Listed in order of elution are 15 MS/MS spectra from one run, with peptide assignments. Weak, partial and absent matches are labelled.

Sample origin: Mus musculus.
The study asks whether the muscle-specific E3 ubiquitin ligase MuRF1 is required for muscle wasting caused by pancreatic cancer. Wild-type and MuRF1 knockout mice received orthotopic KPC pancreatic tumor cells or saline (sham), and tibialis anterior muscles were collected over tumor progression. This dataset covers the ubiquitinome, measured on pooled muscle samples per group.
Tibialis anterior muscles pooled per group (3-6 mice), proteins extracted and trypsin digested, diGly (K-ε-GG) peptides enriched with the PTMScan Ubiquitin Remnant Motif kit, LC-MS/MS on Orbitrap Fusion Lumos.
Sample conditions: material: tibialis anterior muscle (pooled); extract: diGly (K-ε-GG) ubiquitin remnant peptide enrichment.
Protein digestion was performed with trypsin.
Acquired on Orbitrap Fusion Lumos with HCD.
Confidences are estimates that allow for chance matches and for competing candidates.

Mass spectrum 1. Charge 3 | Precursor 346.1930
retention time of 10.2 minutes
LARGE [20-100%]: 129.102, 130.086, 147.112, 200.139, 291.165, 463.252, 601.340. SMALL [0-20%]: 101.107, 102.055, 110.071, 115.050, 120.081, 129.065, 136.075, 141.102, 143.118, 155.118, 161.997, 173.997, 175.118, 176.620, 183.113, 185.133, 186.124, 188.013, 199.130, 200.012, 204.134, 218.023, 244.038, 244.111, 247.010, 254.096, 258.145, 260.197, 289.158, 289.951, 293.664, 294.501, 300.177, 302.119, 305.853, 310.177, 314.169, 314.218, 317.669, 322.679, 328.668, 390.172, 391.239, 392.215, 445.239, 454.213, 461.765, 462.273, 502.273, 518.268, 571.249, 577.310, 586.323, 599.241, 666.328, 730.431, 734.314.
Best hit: K[+114.0429]KM[+15.9949]QMLK (confidence 80%); alternatively KK[+114.0429]M[+15.9949]QMLK (confidence 10%)
These differ only in where the modification sits.
Peaks accounted for, assuming the first:
| m/z | ion |
|---|---|
| 129.102 | y1-H2O |
| 147.112 | y1 |
| 130.086 | y1-NH3 |
| 260.197 | y2 |
| 502.273 | y4-NH3 |
| 518.268 | b3 |
| 186.124 | b2 2+ |
| 391.239 | y3 |
| 730.431 | y6-CH4SO |
| 666.328 | y5 |
| 101.107 | Imm-K |

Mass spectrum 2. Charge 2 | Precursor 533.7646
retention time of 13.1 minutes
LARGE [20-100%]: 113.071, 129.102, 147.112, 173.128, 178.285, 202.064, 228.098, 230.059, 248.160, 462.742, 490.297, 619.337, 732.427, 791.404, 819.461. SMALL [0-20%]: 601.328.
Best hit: C[+57.0215]SSLEK[+114.0429]TK (confidence 99%)
Theoretical neutral mass: 1065.5125 Da; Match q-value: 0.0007; Order not fixed by the main ion series: C1-S2
Peaks accounted for:
| m/z | ion |
|---|---|
| 619.337 | y4 |
| 819.461 | y6 |
| 732.427 | y5 |
| 490.297 | y3 |
| 230.059 | b2-H2O |
| 248.160 | y2 |
| 129.102 | y1-H2O |
| 147.112 | y1 |
| 601.328 | y4-H2O |

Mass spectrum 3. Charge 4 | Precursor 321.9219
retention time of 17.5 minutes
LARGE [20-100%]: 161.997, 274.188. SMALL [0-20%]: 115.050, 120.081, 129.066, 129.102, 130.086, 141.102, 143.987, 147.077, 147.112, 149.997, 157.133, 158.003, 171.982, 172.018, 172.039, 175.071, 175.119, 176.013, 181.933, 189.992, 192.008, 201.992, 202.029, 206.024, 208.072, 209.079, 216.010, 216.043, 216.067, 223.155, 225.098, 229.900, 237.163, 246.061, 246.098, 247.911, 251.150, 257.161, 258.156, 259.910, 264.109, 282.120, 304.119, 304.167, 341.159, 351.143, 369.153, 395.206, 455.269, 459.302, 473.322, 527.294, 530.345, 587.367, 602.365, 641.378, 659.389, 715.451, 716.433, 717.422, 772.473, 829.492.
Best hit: SSGSHLEAK[+114.0429]VR (confidence 90%)
Theoretical neutral mass: 1283.6582 Da; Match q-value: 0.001; Order not fixed by the main ion series: S4-H5, L6-E7, A8-K9
Peaks accounted for:
| m/z | ion |
|---|---|
| 274.188 | y2 |
| 175.119 | y1 |
| 147.077 | a2 |
| 829.492 | y6 |
| 587.367 | y4 |
| 527.294 | y8 2+ |
| 257.161 | y2-NH3 |
| 175.071 | b2 |

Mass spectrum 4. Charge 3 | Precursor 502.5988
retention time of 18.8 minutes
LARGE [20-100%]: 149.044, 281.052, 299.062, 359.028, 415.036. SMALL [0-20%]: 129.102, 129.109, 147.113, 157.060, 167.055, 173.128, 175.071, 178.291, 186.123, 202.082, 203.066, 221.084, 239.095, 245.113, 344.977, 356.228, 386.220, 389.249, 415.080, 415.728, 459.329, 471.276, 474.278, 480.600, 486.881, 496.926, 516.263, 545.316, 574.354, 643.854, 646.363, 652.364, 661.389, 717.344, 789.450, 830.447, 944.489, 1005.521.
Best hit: SDGKISEQSDAKLK (confidence 99%)
Theoretical neutral mass: 1504.7733 Da; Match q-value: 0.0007; Order not fixed by the main ion series: S1-D2, G3-I5, S6-E7, A11-L13
Peaks accounted for:
| m/z | ion |
|---|---|
| 652.364 | y12 2+ |
| 661.389 | y6 |
| 129.102 | y1-H2O |
| 203.066 | b2 |
| 459.329 | y4 |
| 574.354 | y5 |
| 1005.521 | y9 |
| 175.071 | a2 |
| 496.926 | parent-NH3 3+ |
| 643.854 | y12-NH3 2+ |
| 789.450 | y7 |
| 717.344 | b7 |
| 147.113 | y1 |
| 386.220 | y7-H2O 2+ |

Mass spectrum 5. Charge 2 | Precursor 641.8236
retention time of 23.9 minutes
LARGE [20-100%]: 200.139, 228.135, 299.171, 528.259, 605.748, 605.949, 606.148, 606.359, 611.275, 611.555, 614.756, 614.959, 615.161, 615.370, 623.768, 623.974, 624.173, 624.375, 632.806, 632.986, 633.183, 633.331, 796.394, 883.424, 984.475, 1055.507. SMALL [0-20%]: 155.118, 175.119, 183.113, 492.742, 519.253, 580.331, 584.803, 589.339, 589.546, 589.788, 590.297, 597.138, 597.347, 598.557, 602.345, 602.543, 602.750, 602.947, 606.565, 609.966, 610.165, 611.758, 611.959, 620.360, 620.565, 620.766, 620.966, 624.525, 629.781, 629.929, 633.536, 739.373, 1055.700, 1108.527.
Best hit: NIATSGKFSSDR (confidence 99%)
Theoretical neutral mass: 1281.6313 Da; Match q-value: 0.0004; Order not fixed by the main ion series: F8-D11
Peaks accounted for:
| m/z | ion |
|---|---|
| 1055.507 | y10 |
| 200.139 | a2 |
| 984.475 | y9 |
| 228.135 | b2 |
| 883.424 | y8 |
| 528.259 | y10 2+ |
| 796.394 | y7 |
| 611.275 | y5 |
| 299.171 | b3 |
| 175.119 | y1 |
| 492.742 | y9 2+ |
| 519.253 | y10-H2O 2+ |
| 739.373 | y6 |
| 1108.527 | b11 |
| 584.803 | y11 2+ |

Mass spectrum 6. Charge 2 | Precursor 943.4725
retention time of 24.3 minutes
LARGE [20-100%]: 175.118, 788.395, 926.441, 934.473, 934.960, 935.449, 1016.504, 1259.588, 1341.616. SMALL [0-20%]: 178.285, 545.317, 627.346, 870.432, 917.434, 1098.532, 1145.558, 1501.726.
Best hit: VRELENEVENEQK[+114.0429]R (confidence 99%)
Theoretical neutral mass: 1884.9290 Da; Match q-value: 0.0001; Order not fixed by the main ion series: V1-E3, L4-E5, N10-E11, Q12-K13
Peaks accounted for:
| m/z | ion |
|---|---|
| 934.960 | parent-NH3 2+ |
| 1259.588 | y9 |
| 1341.616 | b11 |
| 788.395 | y5 |
| 934.473 | parent-H2O 2+ |
| 1016.504 | y7 |
| 175.118 | y1 |
| 1098.532 | b9 |
| 545.317 | y3 |
| 870.432 | b7 |
| 917.434 | y6 |
| 627.346 | b5 |
| 1145.558 | y8 |
| 1501.726 | y11 |

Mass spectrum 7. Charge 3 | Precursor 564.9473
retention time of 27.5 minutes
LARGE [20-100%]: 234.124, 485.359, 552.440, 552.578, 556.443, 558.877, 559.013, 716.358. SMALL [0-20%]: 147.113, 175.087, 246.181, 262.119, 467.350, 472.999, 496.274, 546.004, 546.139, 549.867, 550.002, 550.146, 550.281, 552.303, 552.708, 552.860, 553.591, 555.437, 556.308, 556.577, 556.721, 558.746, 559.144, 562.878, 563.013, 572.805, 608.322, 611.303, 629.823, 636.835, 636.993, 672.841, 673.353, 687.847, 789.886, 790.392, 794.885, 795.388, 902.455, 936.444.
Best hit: NFSEAK[+114.0429]YKDSYVK (confidence 95%)
Theoretical neutral mass: 1691.8155 Da; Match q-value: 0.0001; Order not fixed by the main ion series: Y7-K8, S10-Y11
Peaks accounted for:
| m/z | ion |
|---|---|
| 716.358 | y11 2+ |
| 234.124 | a2 |
| 608.322 | y9 2+ |
| 902.455 | y7 |
| 147.113 | y1 |
| 790.392 | y12 2+ iso1 |
| 672.841 | y10 2+ |
| 262.119 | b2 |
| 789.886 | y12 2+ |
| 572.805 | y8 2+ |
| 611.303 | y5 |
| 246.181 | y2 |
| 496.274 | y4 |

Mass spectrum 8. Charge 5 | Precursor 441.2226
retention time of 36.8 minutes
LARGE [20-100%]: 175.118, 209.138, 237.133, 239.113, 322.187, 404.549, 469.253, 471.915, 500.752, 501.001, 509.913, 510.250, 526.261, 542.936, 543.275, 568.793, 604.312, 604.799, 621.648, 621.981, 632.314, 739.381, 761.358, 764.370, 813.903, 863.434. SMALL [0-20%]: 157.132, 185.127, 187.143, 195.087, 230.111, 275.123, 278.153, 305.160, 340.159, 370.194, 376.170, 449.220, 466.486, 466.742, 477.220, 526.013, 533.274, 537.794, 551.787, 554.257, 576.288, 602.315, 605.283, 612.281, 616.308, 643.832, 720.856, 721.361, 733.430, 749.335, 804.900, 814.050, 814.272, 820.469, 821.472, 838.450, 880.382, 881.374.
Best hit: TTHHVVSGLRESHEYFFR (confidence 99%)
Theoretical neutral mass: 2201.0766 Da; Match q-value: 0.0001; Order not fixed by the main ion series: T1-H3, G8-L9, R10-H13
Peaks accounted for:
| m/z | ion |
|---|---|
| 469.253 | y3 |
| 632.314 | y4 |
| 764.370 | y12 2+ |
| 813.903 | y13 2+ |
| 621.981 | y15 3+ iso1 |
| 761.358 | y5 |
| 621.648 | y15 3+ |
| 322.187 | y2 |
| 239.113 | b4 2+ |
| 175.118 | y1 |
| 863.434 | y14 2+ |
| 510.250 | y12 3+ iso1 |
| 509.913 | y12 3+ |
| 543.275 | y13 3+ iso1 |
| 209.138 | internal-HV-CO |
| 237.133 | internal-HV |
| 542.936 | y13 3+ |
| 721.361 | b13 2+ |
| 466.742 | b9 2+ |
| 477.220 | b4 |
| 275.123 | internal-HH |
| 305.160 | y2-NH3 |
| 576.288 | b5 |
| 376.170 | internal-THH |
| 720.856 | y11 2+ |
| 643.832 | b12-H2O 2+ |
| 230.111 | b4-H2O 2+ |
| 340.159 | b3 |
| 804.900 | y13-H2O 2+ |

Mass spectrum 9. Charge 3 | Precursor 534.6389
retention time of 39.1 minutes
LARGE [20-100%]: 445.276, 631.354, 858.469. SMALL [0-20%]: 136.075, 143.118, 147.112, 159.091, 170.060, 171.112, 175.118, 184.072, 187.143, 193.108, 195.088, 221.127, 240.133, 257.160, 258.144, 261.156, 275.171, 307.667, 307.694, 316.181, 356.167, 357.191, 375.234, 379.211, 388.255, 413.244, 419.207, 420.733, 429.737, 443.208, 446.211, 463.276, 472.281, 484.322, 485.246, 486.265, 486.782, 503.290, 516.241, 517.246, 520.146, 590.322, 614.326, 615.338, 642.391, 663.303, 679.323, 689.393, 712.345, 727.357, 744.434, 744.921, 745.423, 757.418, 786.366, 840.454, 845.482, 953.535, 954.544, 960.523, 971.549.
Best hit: LKK[+114.0429]SADTLWGIQK (confidence 65%); alternatively LK[+114.0429]KSADTLWGIQK (confidence 35%)
These differ only in where the modification sits.
Peaks accounted for, assuming the first:
| m/z | ion |
|---|---|
| 631.354 | y5 |
| 445.276 | y4 |
| 858.469 | b7 |
| 159.091 | Imm-W |
| 971.549 | b8 |
| 744.434 | y6 |
| 275.171 | y2 |
| 840.454 | b7-H2O |
| 258.144 | y2-NH3 |
| 307.667 | y5-NH3 2+ |
| 757.418 | b6 |
| 147.112 | y1 |
| 429.737 | b7 2+ |
| 845.482 | y7 |
| 257.160 | y2-H2O |
| 485.246 | internal-WGIQ |
| 316.181 | y5 2+ |
| 614.326 | y5-NH3 |
| 642.391 | b5 |
| 960.523 | y8 |
| 171.112 | internal-GI |
| 744.921 | y12 2+ |
| 420.733 | b7-H2O 2+ |
| 388.255 | y3 |
| 357.191 | internal-LWG |
| 379.211 | b6 2+ |
| 143.118 | internal-GI-CO |
| 516.241 | internal-K[+114.0429]SAD |
| 484.322 | b3 |
| 953.535 | b8-H2O |

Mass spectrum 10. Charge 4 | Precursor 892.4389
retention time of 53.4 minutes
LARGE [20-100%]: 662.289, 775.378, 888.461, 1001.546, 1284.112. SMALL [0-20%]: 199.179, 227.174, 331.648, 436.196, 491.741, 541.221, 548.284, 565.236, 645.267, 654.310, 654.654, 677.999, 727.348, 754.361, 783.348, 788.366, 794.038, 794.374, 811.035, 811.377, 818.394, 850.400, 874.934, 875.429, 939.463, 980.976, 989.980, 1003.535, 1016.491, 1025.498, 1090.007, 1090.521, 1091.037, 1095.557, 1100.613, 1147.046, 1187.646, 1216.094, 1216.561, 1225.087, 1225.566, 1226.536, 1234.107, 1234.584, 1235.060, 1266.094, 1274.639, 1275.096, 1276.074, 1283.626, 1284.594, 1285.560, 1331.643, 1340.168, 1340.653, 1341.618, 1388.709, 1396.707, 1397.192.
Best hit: KAMKDGVHDIPEDAQLETAENSSVIIIPEC[+57.0215]TR (confidence 99%)
Theoretical neutral mass: 3565.7392 Da; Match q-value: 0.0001; Order not fixed by the main ion series: K1-D9, P11-A14, C30-R32
Peaks accounted for:
| m/z | ion |
|---|---|
| 662.289 | y5 |
| 888.461 | y7 |
| 775.378 | y6 |
| 1001.546 | y8 |
| 1225.566 | b23-NH3 2+ |
| 1095.557 | b10 |
| 1283.626 | b24 2+ |
| 1275.096 | b24-NH3 2+ |
| 818.394 | b15 2+ |
| 1090.007 | b20 2+ |
| 939.463 | b17 2+ |
| 331.648 | y5 2+ |
| 1225.087 | b23-H2O 2+ |
| 1340.168 | b25 2+ |
| 875.429 | b16 2+ iso1 |
| 1025.498 | b19 2+ |
| 874.934 | b16 2+ |
| 548.284 | b10 2+ |
| 989.980 | b18 2+ |
| 1100.613 | y9 |
| 645.267 | y5-NH3 |
| 1187.646 | y10 |
| 794.374 | b22 3+ iso1 |
| 436.196 | y3 |
| 980.976 | b18-H2O 2+ |
| 199.179 | internal-II-CO |
| 654.310 | internal-PEDAQL |
| 565.236 | y4 |
| 491.741 | b9 2+ |
| 754.361 | b14 2+ |
| 1016.491 | b19-H2O 2+ |
| 1396.707 | b26 2+ |
| 1147.046 | b21 2+ |
| 794.038 | b22 3+ |
| 541.221 | internal-PEDAQ |
| 1388.709 | y12 |
| 227.174 | internal-II |
| 1331.643 | b25-NH3 2+ |

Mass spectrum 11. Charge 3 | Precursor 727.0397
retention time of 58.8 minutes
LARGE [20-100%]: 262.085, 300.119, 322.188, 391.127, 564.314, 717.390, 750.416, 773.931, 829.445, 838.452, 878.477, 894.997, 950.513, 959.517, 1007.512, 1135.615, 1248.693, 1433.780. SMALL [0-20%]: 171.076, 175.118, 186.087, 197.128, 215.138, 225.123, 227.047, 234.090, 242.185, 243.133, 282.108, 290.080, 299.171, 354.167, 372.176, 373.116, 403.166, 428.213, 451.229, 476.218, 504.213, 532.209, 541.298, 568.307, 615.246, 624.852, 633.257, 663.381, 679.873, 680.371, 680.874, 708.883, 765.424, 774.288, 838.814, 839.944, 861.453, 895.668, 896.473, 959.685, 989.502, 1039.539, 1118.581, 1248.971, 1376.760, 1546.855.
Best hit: TC[+57.0215]EIEIGQLKEQSVLEFR (confidence 99%)
Theoretical neutral mass: 2178.0991 Da; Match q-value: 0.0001; Order not fixed by the main ion series: none
Peaks accounted for:
| m/z | ion |
|---|---|
| 959.517 | y16 2+ |
| 1007.512 | y8 |
| 894.997 | y15 2+ |
| 838.452 | y14 2+ |
| 717.390 | y12 2+ |
| 262.085 | b2 |
| 1135.615 | y9 |
| 773.931 | y13 2+ |
| 391.127 | b3 |
| 322.188 | y2 |
| 878.477 | y7 |
| 1248.693 | y10 |
| 750.416 | y6 |
| 1433.780 | y12 |
| 829.445 | y14-H2O 2+ |
| 564.314 | y4 |
| 950.513 | y16-H2O 2+ |
| 290.080 | internal-C[+57.0215]E |
| 299.171 | internal-IGQ |
| 234.090 | a2 |
| 243.133 | internal-EI |
| 215.138 | internal-EI-CO |
| 504.213 | b4 |
| 372.176 | internal-EIE |
| 568.307 | y9 2+ |
| 186.087 | internal-GQ |
| 451.229 | y3 |
| 1039.539 | y17 2+ |
| 663.381 | y5 |
| 633.257 | b5 |
| 175.118 | y1 |
| 624.852 | y10 2+ |
| 403.166 | internal-C[+57.0215]EI |
| 242.185 | internal-LK |
| 680.874 | y11-NH3 2+ iso1 |
| 708.883 | y12-NH3 2+ |
| 680.371 | y11-NH3 2+ |
| 765.424 | y13-NH3 2+ |
| 225.123 | internal-EI-H2O |
| 1376.760 | y11 |
| 861.453 | y7-NH3 |
| 373.116 | b3-H2O |
| 1546.855 | y13 |
| 354.167 | internal-EIE-H2O |
| 989.502 | y8-H2O |
| 1118.581 | y9-NH3 |
| 428.213 | internal-EIGQ |
| 532.209 | internal-C[+57.0215]EIE |
| 615.246 | b5-H2O |
| 476.218 | a4 |
| 679.873 | y11-H2O 2+ |

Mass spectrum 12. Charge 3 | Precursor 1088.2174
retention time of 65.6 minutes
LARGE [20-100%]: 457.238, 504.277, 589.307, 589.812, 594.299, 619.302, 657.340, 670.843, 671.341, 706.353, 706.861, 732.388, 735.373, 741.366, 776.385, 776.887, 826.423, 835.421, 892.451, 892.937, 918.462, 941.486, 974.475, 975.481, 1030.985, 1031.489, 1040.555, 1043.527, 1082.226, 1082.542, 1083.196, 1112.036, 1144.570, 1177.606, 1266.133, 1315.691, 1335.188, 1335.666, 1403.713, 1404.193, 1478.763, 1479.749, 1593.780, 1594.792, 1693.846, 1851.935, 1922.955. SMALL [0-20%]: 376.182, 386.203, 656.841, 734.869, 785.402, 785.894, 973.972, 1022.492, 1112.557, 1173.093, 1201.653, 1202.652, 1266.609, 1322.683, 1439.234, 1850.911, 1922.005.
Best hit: GKAEAHFSLIHYAGTVDYNITGWLDKNK[+114.0429] (confidence 40%); alternatively GKAEAHFSLIHYAGTVDYNITGWLDK[+114.0429]NK (confidence 15%); alternatively something unlisted (confidence 45%)
These differ only in where the modification sits.
Peaks accounted for, assuming the first:
| m/z | ion |
|---|---|
| 1082.542 | parent-NH3 3+ |
| 1594.792 | y27-NH3 2+ |
| 594.299 | b6 |
| 1403.713 | y23 2+ |
| 1335.188 | y22 2+ |
| 941.486 | b9 |
| 741.366 | b7 |
| 1082.226 | parent-H2O 3+ |
| 457.238 | b5 |
| 1266.609 | b23 2+ |
| 1439.234 | y24 2+ |
| 386.203 | b4 |

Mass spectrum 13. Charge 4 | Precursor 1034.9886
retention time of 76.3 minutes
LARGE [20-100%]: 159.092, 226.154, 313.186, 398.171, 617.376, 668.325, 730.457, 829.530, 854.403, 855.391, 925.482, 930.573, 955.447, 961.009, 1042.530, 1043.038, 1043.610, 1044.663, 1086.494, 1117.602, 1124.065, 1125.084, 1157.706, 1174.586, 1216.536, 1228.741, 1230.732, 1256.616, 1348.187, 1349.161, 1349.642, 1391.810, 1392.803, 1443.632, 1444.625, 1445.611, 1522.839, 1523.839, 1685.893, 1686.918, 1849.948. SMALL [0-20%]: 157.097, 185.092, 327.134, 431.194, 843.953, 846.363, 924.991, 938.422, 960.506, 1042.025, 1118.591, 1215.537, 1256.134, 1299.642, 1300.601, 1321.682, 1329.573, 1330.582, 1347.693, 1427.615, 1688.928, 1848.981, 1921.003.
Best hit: SPKPEEWTMENNPSYTYYAYYMYANITVLNSLRK (confidence 99%)
Theoretical neutral mass: 4135.9336 Da; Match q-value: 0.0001; Order not fixed by the main ion series: S1-P2, P4-E6, P13-Y17, N25-I26, N30-K34
Peaks accounted for:
| m/z | ion |
|---|---|
| 930.573 | y8 |
| 1392.803 | y12 iso1 |
| 1228.741 | y11 |
| 1523.839 | y13 iso1 |
| 1391.810 | y12 |
| 1157.706 | y10 |
| 1043.038 | y17 2+ iso2 |
| 1348.187 | y22 2+ iso1 |
| 730.457 | y6 |
| 1522.839 | y13 |
| 1042.530 | y17 2+ iso1 |
| 829.530 | y7 |
| 955.447 | b8 |
| 1444.625 | b12 iso1 |
| 854.403 | b7 |
| 398.171 | internal-YYA |
| 1685.893 | y14 |
| 961.009 | y16 2+ iso1 |
| 226.154 | internal-PK |
| 617.376 | y5 |
| 1443.632 | b12 |
| 1216.536 | b10 iso1 |
| 1086.494 | b9 |
| 313.186 | b3 |
| 668.325 | b6 |
| 159.092 | Imm-W |
| 1330.582 | b11 iso1 |
| 938.422 | b8-NH3 |
| 1042.025 | y17 2+ |
| 924.991 | y15 2+ |
| 1215.537 | b10 |
| 1347.693 | y22 2+ |
| 1329.573 | b11 |
| 185.092 | b2 |
| 157.097 | b3 2+ |
| 1848.981 | y15 |
| 327.134 | internal-YY |
| 960.506 | y16 2+ |

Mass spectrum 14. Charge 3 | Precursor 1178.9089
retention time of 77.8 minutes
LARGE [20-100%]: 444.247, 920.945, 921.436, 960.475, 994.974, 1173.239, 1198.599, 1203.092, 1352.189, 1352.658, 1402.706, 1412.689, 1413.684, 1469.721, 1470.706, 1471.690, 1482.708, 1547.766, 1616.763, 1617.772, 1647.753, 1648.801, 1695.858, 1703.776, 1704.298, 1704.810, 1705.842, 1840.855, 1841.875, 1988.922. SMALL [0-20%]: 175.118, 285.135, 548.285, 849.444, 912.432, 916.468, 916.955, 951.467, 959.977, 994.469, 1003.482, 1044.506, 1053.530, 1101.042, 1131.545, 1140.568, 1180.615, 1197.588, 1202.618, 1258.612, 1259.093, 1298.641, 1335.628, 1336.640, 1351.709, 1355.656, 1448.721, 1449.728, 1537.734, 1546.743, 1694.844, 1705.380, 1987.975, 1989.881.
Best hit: KLSDQC[+57.0215]TGLQGFLVFHSFGGGTGSGFTSLLMER (confidence 99%)
Theoretical neutral mass: 3533.7072 Da; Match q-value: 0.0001; Order not fixed by the main ion series: K1-D4, Q5-L9, G11-F12, G25-F26, T27-L29, L30-E32
Peaks accounted for:
| m/z | ion |
|---|---|
| 1703.776 | y17 |
| 1469.721 | y15 |
| 1617.772 | y16 iso1 |
| 1616.763 | y16 |
| 1173.239 | parent-NH3 3+ |
| 1547.766 | b14 |
| 444.247 | b4 |
| 994.974 | y19 2+ iso1 |
| 920.945 | y18 2+ |
| 1413.684 | y14 iso1 |
| 1412.689 | y14 |
| 1695.858 | b15 iso1 |
| 1198.599 | y11 iso1 |
| 1840.855 | y18 |
| 960.475 | b17 2+ iso1 |
| 1355.656 | y13 |
| 1197.588 | y11 |
| 1694.844 | b15 |
| 994.469 | y19 2+ |
| 1003.482 | b9 |
| 1449.728 | b13 iso1 |
| 175.118 | y1 |
| 1053.530 | y9 |
| 1336.640 | b12 iso1 |
| 1335.628 | b12 |
| 1131.545 | b10 |
| 1448.721 | b13 |
| 916.468 | b16 2+ |
| 959.977 | b17 2+ |
| 548.285 | y4 |
| 285.135 | internal-FH |
| 1140.568 | y10 |
| 1298.641 | y12 |
| 951.467 | b17-NH3 2+ |
| 849.444 | y7 |
| 912.432 | y18-NH3 2+ |
| 1537.734 | y29-NH3 2+ |

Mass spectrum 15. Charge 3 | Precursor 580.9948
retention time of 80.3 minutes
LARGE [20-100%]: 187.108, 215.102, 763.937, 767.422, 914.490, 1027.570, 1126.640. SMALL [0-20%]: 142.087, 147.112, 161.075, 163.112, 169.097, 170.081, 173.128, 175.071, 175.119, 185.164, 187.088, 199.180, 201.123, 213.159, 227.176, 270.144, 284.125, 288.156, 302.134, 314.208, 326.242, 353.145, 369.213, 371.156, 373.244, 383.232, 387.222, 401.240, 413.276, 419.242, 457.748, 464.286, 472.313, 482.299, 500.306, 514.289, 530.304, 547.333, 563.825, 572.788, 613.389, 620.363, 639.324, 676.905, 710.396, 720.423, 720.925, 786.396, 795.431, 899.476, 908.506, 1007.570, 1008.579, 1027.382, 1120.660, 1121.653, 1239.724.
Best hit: K[+114.0429]TSAIKNGLPPPEFK (confidence 45%); alternatively something unlisted (confidence 55%)
Peaks accounted for:
| m/z | ion |
|---|---|
| 914.490 | b8 |
| 1027.570 | b9 |
| 1126.640 | y10 |
| 1239.724 | y11 |
| 620.363 | y11 2+ |
| 563.825 | y10 2+ |
| 514.289 | b9 2+ |
| 457.748 | b8 2+ |
| 147.112 | y1 |